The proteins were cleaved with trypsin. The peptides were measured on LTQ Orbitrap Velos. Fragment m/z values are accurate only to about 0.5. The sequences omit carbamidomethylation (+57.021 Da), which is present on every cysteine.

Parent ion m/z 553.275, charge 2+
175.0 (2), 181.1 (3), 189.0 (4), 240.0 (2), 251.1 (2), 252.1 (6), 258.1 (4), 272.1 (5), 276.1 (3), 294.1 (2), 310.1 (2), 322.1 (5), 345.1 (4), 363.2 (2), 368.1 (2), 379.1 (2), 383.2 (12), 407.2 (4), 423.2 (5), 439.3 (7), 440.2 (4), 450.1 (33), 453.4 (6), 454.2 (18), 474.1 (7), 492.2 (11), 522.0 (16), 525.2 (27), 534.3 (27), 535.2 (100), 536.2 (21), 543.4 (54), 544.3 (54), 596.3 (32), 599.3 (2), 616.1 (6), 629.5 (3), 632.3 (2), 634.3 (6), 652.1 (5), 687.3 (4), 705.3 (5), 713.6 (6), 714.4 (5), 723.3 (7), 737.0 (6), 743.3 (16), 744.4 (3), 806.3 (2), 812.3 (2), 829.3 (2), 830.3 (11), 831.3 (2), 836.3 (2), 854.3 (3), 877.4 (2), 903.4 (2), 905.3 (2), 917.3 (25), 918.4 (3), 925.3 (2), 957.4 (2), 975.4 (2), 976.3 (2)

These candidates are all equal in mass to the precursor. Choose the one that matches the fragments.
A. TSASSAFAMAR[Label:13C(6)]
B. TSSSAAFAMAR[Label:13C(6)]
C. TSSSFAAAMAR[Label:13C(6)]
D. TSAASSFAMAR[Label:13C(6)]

C

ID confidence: near certain, 99%
Labelled peaks: {"y1+": 181.1, "b2+": 189.0, "y2+": 252.1, "b3-H2O+": 258.1, "b3+": 276.1, "b4-H2O+": 345.1, "b4+": 363.2, "y3+": 383.2, "y9-H2O++": 450.1, "y4+": 454.2, "b5-H2O+": 492.2, "y5+": 525.2, "y6+": 596.3, "b7-H2O+": 634.3, "b7+": 652.1, "b8-H2O+": 705.3, "b8+": 723.3, "y7+": 743.3, "y7+ 13C": 744.4, "y8-H2O+": 812.3, "y8+": 830.3, "y8+ 13C": 831.3, "b9-H2O+": 836.3, "b9+": 854.3, "y9+": 917.3, "y9+ 13C": 918.4, "b10+": 925.3}